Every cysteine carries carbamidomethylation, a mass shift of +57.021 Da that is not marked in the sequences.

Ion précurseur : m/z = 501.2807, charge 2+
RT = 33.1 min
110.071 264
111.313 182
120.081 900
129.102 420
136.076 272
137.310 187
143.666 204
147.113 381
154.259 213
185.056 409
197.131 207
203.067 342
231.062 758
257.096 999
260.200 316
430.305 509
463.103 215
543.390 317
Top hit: DDDIIGIIK
P(correct): 99%
Next best: none in contention
Theoretical neutral mass: 1000.5441 Da
Precursor mass error: +2.8 ppm
Intensity explained: 43%
Bonds covered: 5 of 8
Residues the ladder does not order: D3-I4, G6-I7
Identified fragments: y1-H2O = 129.102, y1 = 147.113, a2 = 203.067, b2 = 231.062, y2 = 260.200, y4 = 430.305, y5 = 543.390

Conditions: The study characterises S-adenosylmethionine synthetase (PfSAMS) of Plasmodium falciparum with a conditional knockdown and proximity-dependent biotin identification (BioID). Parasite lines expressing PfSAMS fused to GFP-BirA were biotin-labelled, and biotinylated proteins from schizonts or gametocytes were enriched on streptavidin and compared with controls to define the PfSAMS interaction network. Sample conditions: organism: Plasmodium falciparum; strain: NF54; extract: streptavidin pull-down of biotinylated proteins; method: nanoLC-MS/MS Orbitrap Exploris 480 DDA positive mode. Protein digestion was performed with trypsin. Acquired with HCD fragmentation.